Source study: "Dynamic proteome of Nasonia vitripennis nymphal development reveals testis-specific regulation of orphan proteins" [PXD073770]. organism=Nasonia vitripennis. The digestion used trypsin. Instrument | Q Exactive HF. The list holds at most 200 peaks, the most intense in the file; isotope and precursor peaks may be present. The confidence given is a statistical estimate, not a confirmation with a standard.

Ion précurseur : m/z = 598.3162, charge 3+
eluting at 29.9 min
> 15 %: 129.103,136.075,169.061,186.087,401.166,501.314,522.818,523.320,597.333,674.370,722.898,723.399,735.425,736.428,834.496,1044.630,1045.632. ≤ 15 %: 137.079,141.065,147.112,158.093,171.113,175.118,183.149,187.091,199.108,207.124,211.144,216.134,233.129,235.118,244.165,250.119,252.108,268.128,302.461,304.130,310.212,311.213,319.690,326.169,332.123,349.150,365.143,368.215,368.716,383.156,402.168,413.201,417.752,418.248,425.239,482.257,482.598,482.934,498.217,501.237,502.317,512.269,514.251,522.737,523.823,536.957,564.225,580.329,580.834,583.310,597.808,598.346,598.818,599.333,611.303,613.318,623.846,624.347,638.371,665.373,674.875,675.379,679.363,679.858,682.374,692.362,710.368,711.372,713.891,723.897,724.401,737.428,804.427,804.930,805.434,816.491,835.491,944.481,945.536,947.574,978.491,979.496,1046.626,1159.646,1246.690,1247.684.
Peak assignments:
ion	m/z
immonium Y	136.08
immonium Y 13C	137.08
a2	158.09
b2-NH3	169.06
internal-PT-CO	171.11
y1	175.12
internal-PI-CO	183.15
b2	186.09
b2 13C	187.09
internal-PT	199.11
internal-PH-CO	207.12
internal-PI	211.14
internal-PH	235.12
internal-PIV	310.21
internal-PIV 13C	311.21
y5 2+	319.69
internal-DPI	326.17
b3-NH3	332.12
b3	349.15
y6 2+	368.22
y6 2+ 13C	368.72
internal-PTSD	401.17
internal-PTSD 13C	402.17
internal-SDPI	413.20
y7 2+	417.75
internal-DPIV	425.24
internal-PTSDP	498.22
y4	501.31
y4 13C	502.32
y9 2+	522.82
y9 2+ 13C	523.32
y9 2+ 13C2	523.82
y10 2+	580.33
y10 2+ 13C	580.83
internal-PTSDPI	611.30
y11 2+	623.85
y11 2+ 13C	624.35
y5	638.37
y12-H2O 2+	665.37
y12 2+	674.37
y12 2+ 13C	674.88
y12 2+ 13C2	675.38
y13-H2O 2+	713.89
y13 2+	722.90
y13 2+ 13C	723.40
y13 2+ 13C2	723.90
y13 2+ 13C3	724.40
y6	735.43
y6 13C	736.43
y6 13C2	737.43
y14 2+	804.43
y14 2+ 13C	804.93
y14 2+ 13C2	805.43
y7-H2O	816.49
y7	834.50
y8	947.57
y9	1044.63
y9 13C	1045.63
y10	1159.65
y11	1246.69
y11 13C	1247.68
Call: ANYPTSDPIVPHPTKR [0.99]
Modifications: none
Monoisotopic mass: 1791.9268 Da
Precursor error: -0.0 ppm
Share of listed intensity explained: 80%
Backbone bonds with an ion: 12 of 15
Source protein: Large ribosomal subunit protein eL6 (A0A7M7QWL5)
Protein's organism: Nasonia vitripennis
Neutral mass: 1791.927 Da
Residues the ladder does not order: A1-N2, P13-K15